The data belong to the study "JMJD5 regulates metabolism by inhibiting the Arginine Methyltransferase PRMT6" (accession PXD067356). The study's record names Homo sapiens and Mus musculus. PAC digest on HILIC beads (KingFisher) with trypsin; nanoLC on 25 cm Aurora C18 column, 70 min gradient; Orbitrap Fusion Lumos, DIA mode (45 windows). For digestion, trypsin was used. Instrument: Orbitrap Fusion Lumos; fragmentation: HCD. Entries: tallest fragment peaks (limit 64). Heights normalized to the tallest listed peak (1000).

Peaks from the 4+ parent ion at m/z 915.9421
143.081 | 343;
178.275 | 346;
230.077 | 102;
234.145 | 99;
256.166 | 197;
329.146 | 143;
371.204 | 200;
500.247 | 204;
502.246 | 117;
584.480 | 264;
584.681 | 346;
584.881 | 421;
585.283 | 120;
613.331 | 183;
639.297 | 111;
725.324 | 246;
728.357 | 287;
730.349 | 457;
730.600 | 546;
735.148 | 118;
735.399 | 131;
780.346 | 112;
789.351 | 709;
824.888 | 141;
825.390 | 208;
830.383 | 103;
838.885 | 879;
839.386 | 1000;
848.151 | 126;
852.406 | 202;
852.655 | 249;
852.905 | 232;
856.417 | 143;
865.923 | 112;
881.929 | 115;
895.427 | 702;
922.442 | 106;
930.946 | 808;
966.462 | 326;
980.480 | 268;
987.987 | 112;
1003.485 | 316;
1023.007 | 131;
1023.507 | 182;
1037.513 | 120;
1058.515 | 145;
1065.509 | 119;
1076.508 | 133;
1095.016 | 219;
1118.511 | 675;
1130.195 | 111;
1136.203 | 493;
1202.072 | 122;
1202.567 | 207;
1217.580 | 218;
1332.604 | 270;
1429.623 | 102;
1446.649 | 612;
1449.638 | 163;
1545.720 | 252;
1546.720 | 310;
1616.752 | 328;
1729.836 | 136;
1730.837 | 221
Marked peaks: 839.386 is y7-NH3, 1118.511 is y9, 1446.649 is y12, 143.081 is b1, 1616.752 is y14, 966.462 is b18++, 1003.485 is y8, 1546.720 is y13 isotope, 728.357 is y6, 1332.604 is y11, 1545.720 is y13, 852.905 is b16++, 1730.837 is y15 isotope, 1217.580 is y10, 500.247 is y4, 371.204 is y3, 256.166 is b2, 613.331 is y5, 1023.507 is b19++ isotope, 1058.515 is b20++, 329.146 is int(VND), 856.417 is y7, 1729.836 is y15, 1023.007 is b19++, 502.246 is y8++, 1429.623 is y12-NH3, 234.145 is y2
Peptide call: [Carbamyl]-VIPDSDAHRAGLQEGDQVLAVNDVDFQDIEHSK
Estimated confidence: 0.85
Could also be: none in contention
Molecular formula: C155H242N46O57
Calculated monoisotopic mass: 3659.7452 Da
Cleavages seen: 17 of 32
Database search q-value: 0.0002
Precursor neutral mass: 3659.739 Da